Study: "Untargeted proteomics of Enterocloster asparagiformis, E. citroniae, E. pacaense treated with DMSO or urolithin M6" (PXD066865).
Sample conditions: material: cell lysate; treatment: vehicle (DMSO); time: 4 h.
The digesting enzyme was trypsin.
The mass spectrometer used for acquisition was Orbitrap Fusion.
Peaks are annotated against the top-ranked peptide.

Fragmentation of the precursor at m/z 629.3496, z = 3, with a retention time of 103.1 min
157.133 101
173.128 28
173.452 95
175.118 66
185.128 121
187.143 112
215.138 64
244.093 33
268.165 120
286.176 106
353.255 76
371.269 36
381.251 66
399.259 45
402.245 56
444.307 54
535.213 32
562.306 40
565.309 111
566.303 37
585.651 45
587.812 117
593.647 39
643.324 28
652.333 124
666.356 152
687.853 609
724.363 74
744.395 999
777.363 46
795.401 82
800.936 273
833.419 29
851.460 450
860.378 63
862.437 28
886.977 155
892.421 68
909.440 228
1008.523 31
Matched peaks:
175.118 → y1 +R
444.307 → y3 +LR
587.812 → y10 2+
652.333 → y11 2+ +E
687.853 → y12 2+ +A
744.395 → y13 2+ +I
800.936 → y14 2+ +I
851.460 → y15 2+ +T
886.977 → y16 2+ +A
185.128 → b2 +LA
286.176 → b3 +T
399.259 → b4 +I
643.324 → y11-H2O 2+
268.165 → b3-H2O
381.251 → b4-H2O
157.133 → a2
187.143 → int TI-CO
215.138 → int TI
Sequence: LATIIAETQTVEGDLRR (99%)
Mods: none
Formula: C80H140N24O28
Calculated monoisotopic mass: 1885.0269 Da
Intensity explained: 72%
Bond coverage: 9 of 16
From protein: Small ribosomal subunit protein uS13 (rpsM, A0ABV1D8Q8)
Position in protein: 56-72
Protein's organism: Enterocloster hominis
Measured neutral mass: 1885.027 Da
Order not fixed by the main ion series: T8-D14, L15-R16